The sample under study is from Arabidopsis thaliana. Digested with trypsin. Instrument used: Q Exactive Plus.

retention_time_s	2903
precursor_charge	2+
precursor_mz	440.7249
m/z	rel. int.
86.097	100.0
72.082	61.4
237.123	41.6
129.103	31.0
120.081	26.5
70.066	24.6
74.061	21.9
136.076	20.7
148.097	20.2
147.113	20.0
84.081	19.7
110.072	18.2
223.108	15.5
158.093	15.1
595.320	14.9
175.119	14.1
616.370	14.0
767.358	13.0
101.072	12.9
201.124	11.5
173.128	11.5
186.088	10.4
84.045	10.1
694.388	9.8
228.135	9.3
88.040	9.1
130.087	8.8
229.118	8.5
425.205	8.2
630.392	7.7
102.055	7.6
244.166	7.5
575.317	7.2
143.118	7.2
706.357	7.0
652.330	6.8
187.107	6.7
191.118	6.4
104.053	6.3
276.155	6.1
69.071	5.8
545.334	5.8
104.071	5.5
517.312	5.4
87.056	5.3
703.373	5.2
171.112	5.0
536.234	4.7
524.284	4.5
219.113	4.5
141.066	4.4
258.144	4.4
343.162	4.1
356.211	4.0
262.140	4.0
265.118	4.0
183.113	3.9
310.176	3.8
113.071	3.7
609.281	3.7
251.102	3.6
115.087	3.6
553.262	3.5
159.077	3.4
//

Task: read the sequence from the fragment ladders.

The neutral mass of the precursor (m/z 440.7249, 2+) is 879.435 Da.

y series read C-terminus first; origin at water plus a proton (19.018):
y1 147.113: +128.095 = K
y2 262.140: +115.027 = D
y3 425.205: +163.065 = Y
y4 553.262: +128.057 = Q
y5 652.330: +99.068 = V
y6 767.358: +115.028 = D
MH+ - last y ion: 113.08 = L/I

Matched to IDVQYDK, 879.434 Da calc. The steps do not tell L from I, so the letters chosen there are not shown by the ladders.

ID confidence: 0.99
Fragment matches:
72.08  immonium V
84.05  immonium Q-NH3
84.08  immonium K-NH3
86.10  immonium L/I
88.04  immonium D
101.07  immonium Q
129.10  y1-H2O
130.09  y1-NH3
136.08  immonium Y
147.11  y1
201.12  a2
229.12  b2
262.14  y2
310.18  b3-H2O
343.16  internal-DVQ
425.21  y3
536.23  y4-NH3
553.26  y4
652.33  y5
767.36  y6